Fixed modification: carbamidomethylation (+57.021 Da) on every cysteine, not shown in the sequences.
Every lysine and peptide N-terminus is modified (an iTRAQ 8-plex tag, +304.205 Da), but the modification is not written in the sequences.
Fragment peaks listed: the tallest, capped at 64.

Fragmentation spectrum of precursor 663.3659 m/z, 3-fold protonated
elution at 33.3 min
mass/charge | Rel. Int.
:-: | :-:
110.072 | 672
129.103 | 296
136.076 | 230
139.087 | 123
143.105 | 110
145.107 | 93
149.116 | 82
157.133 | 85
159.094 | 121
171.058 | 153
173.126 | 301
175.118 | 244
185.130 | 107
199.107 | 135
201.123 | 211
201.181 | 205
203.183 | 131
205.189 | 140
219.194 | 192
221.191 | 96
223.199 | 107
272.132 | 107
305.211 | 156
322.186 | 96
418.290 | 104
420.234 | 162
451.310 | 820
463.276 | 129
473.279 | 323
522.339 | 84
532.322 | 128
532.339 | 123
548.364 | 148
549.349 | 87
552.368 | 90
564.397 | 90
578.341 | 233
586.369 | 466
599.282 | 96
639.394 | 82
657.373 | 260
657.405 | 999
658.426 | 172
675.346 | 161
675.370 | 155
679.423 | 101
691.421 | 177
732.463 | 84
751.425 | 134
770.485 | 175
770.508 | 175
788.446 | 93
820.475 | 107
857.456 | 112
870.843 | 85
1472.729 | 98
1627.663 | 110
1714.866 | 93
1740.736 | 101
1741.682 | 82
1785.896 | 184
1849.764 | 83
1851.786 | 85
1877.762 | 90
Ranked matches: {"LGGISSTEEMDLK": "probable"}
Modified residues: only the fixed ones
Precursor error: +0.1 ppm
Explained intensity: 15%
Bond coverage: 6 of 12
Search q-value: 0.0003
Neutral mass: 1987.076 Da
Order taken from the database: I4-S5, S6-M10
Peaks accounted for: 451.310 (y1), 564.397 (y2), 679.423 (y3), 418.290 (b1), 532.339 (b3), 732.463 (b5), 657.373 (precursor-H2O³⁺), 305.211 (whole tag)

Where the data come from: Species: Felis catus. Tissue lysed in urea/thiourea, trypsin digestion, 8-plex iTRAQ labelling, SCX into 20 fractions, nanoLC on C18, TripleTOF 5600 data-dependent acquisition. The sample: time: 7 days post-infection. Cleaved with trypsin. The instrument used was TripleTOF 5600.